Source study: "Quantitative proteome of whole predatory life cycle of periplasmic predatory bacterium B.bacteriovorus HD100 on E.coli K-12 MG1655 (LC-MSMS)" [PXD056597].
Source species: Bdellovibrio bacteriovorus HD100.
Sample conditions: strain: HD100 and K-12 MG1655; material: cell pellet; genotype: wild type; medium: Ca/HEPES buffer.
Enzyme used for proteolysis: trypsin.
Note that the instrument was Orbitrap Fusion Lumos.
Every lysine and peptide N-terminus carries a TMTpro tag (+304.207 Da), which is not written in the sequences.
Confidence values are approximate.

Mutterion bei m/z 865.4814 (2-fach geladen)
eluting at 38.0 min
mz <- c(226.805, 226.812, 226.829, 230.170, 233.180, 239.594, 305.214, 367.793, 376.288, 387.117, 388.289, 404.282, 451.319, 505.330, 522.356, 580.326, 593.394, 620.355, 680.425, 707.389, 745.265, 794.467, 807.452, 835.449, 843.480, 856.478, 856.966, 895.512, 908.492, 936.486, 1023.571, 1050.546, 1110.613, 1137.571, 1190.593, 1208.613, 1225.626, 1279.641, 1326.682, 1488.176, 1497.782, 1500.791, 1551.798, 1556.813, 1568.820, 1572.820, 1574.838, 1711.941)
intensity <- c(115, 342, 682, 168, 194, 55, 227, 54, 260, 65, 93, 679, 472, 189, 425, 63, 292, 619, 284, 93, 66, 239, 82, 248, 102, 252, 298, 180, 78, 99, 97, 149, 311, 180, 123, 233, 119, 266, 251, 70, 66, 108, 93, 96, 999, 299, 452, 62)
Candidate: VTDSQTNSAAK [confident, 99%]
Modified residues: only the fixed ones
Elemental formula: C60[13C]14H126N16[15N]4O26
Error: -1.2 ppm
Explained intensity: 61%
Bond coverage: 10 of 10
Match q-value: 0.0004
From protein: Peptidase M10 metallopeptidase domain-containing protein (Bd0277, Q6MR24)
Protein positions: 95-105
Taxon: Bdellovibrio bacteriovorus
Measured neutral mass: 1728.948 Da
Order taken from the database: none
Labelled peaks:
  404.28 b1
  620.36 b3
  451.32 y1
  522.36 y2
  1110.61 y8
  856.97 precursor-NH3++
  593.39 y3
  680.43 y4
  1279.64 b10
  376.29 a1
  856.48 precursor-H2O++
  1326.68 y10
  835.45 b5
  794.47 y5
  1208.61 b9
  305.21 tag ion
  505.33 b2
  895.51 y6
  1137.57 b8
  1050.55 b7
  1190.59 b9-H2O
  1225.63 y9
  936.49 b6
  1023.57 y7
  707.39 b4
  807.45 a5